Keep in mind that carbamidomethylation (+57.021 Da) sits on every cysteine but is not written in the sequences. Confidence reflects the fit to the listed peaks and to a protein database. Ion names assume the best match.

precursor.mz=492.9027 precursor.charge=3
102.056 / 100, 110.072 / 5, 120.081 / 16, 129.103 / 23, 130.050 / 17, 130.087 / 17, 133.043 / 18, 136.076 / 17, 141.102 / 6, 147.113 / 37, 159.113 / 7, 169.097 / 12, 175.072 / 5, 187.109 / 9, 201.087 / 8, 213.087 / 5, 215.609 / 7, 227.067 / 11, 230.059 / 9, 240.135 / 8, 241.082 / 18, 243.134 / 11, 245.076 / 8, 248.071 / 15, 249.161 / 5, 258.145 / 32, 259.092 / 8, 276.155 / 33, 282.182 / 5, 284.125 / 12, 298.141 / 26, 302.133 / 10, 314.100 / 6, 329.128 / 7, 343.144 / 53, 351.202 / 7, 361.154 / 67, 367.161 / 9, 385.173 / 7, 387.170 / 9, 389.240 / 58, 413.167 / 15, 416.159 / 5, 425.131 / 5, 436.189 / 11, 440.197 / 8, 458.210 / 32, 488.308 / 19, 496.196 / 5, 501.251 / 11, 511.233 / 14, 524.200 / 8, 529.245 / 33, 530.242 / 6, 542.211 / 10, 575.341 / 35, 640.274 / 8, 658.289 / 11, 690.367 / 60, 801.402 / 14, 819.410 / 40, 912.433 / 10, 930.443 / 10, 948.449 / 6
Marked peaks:
y1 147.113
y2 276.155
y3 389.240
y4 488.308
y5 575.341
y6 690.367
y7 819.410
y8 948.449
b2 248.071
b3 361.154
b4 458.210
b5 529.245
b6 658.289
y1-H2O 129.103
y1-NH3 130.087
y2-H2O 258.145
y7-H2O 801.402
y8-H2O 930.443
b2-H2O 230.059
b3-H2O 343.144
b4-H2O 440.197
b5-H2O 511.233
b6-H2O 640.274
a1 133.043
a5 501.251
int PA-CO 141.102
int SV-CO 159.113
int PA 169.097
int SV 187.109
int AE 201.087
int ED-H2O 227.067
int EE-H2O 241.082
int LE 243.134
int ED 245.076
int EE 259.092
int LPA 282.182
int DSV-H2O 284.125
int PAE 298.141
int DSV 302.133
int PAEED 542.211
imm(E) 102.056
Proposed sequence: CSLPAEEDSVLEK
Estimated confidence: 0.99
PTMs: only the fixed ones | Calculated monoisotopic mass: 1475.6814 Da | Mass error: +3.3 ppm | Cleavages seen: 11 of 12 | Protein: Microtubule-associated protein 4 (MAP4, P27816) | Residues: 635-647 | Organism: Homo sapiens

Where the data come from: Derived from Homo sapiens. Sample conditions: material: colorectal tissue, microdissected cells (FFPE); clinical group: adenoma. Enzyme: trypsin. Which fragmentation method? HCD.